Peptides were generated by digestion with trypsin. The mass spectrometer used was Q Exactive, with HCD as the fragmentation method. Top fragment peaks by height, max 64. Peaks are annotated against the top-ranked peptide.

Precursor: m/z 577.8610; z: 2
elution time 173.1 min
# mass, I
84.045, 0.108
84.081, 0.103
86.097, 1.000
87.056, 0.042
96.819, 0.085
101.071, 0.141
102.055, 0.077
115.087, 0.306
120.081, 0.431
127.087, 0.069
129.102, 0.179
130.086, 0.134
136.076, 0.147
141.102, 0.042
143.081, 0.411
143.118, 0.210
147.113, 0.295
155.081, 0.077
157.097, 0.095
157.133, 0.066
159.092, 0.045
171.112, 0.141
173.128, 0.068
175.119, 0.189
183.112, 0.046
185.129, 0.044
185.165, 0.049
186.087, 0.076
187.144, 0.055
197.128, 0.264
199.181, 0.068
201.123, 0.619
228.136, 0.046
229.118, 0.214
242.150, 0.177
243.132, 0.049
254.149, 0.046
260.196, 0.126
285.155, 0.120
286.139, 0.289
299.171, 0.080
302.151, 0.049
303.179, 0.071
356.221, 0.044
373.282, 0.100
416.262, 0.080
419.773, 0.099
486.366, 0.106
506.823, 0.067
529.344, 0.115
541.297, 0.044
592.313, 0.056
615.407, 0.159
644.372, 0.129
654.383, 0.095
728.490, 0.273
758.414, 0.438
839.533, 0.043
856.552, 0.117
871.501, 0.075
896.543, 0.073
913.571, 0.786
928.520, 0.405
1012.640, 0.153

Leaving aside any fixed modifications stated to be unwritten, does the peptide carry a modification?
Modified: yes (deamidation on Q7).

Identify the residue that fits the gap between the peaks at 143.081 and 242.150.
The match is valine (V): gap 99.069, residue mass 99.068.

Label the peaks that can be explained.
immonium Q-NH3 (84.045), immonium K-NH3 (84.081), immonium L/I (86.097), immonium Q (101.071), a(2)+ (115.087), y(1)-H2O+ (129.102), y(1)-NH3+ (130.086), b(2)+ (143.081), int. AV-CO (143.118), y(1)+ (147.113), int. VG (157.097), int. AV (171.112), int. GQ (186.087), int. AVG (228.136), b(3)+ (242.150), int. LQ(deam) (243.132), y(2)+ (260.196), int. VGQ (285.155), b(4)+ (299.171), y(3)+ (373.282), y(4)+ (486.366), y(9)++ (506.823), y(5)+ (615.407), y(6)+ (728.490), y(7)+ (856.552), y(8)-NH3+ (896.543), y(8)+ (913.571), y(9)+ (1012.640)

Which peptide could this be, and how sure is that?
AAVGQLQ(deam)LLIK (prob. 99%)